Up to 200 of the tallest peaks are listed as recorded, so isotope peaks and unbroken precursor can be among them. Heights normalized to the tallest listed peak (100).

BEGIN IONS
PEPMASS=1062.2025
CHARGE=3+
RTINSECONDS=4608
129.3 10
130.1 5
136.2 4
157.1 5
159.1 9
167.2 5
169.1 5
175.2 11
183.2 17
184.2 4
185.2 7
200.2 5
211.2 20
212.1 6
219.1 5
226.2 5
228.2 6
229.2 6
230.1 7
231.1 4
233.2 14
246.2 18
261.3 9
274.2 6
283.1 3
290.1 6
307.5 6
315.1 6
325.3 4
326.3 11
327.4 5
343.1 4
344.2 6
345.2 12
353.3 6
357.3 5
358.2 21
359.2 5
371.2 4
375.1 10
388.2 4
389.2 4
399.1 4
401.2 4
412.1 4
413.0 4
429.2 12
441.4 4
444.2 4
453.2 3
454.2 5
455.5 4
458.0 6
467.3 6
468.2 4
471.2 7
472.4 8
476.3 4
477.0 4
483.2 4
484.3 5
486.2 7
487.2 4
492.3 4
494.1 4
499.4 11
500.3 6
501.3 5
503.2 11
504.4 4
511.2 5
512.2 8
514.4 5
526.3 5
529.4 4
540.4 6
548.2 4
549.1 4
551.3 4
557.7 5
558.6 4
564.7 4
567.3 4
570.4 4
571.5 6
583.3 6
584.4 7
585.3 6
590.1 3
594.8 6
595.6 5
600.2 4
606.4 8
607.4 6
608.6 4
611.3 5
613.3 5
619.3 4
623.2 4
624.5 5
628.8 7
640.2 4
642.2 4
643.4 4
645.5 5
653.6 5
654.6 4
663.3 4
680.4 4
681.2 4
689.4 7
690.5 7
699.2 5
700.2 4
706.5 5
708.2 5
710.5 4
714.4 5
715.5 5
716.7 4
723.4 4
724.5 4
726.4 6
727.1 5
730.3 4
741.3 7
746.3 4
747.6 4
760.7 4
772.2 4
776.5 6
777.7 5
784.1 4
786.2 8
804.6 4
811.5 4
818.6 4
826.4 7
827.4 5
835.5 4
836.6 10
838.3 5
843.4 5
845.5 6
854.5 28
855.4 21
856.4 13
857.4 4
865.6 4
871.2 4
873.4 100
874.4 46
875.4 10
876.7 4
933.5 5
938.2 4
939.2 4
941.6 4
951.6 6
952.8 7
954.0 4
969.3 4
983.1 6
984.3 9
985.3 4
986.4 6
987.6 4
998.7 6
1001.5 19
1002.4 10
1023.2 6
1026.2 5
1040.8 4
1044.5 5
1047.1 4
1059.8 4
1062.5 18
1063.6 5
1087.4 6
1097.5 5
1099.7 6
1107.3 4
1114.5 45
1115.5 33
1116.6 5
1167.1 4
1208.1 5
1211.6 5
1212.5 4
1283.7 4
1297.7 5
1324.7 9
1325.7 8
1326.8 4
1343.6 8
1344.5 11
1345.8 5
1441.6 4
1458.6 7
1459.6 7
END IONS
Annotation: y1 +R 175.2; y2 +A 246.2; y3 +E 375.1; y4 +Q 503.2; y5 +W 689.4; y5^2+ 345.2; y7 +PS 873.4; y8 +Q 1001.5; y11 +NDL 1343.6; b2 +KP 226.2; b4 +VE 454.2; b5 +E 583.3; b6 +G 640.2; b7 +T 741.3; b8 +L 854.5; b9 +P 951.6; b11^2+ +YP 606.4; b12 +I 1324.7; y3-NH3 358.2; y9 or b10 1114.5; imm. Y 136.2; imm. W 159.1; y3-NH3 M+1 359.2; y4 M+1 504.4; y7 M+1 874.4; y8 M+1 1002.4; b12 M+1 1325.7
What it could be:
- KPVEEGTLPYPIFAAIDNDLQPSWQEAR - 99%
Modifications: none | Molecular formula: C145H218N36O45 | Monoisotopic mass: 3183.5877 Da | Backbone bonds with an ion: 17 of 27 | Source protein: Cytosolic phospholipase A2 gamma (PLA2G4C, Q9UP65) | Observed mass: 3183.586 Da | Order not fixed by the main ion series: K1-P2, V3-E4, Y10-P11, F13-D17, N18-L20, P22-S23

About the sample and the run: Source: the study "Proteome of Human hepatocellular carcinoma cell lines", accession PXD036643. The sample was taken from Homo sapiens. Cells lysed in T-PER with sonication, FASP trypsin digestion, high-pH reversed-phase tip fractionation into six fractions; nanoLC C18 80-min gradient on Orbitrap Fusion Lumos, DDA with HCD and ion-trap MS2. Conditions of this sample: run type: fraction series; strain: HCCLM3; material: cultured cells; health: hepatocellular carcinoma; medium: DMEM with 10% fetal bovine serum; extract: whole-cell lysate tryptic peptides, high-pH reversed-phase fractionated; fraction: 5. The digesting enzyme was trypsin. Note that fragmentation was by HCD. Fragments were measured at unit resolution, so match them within 0.5 m/z.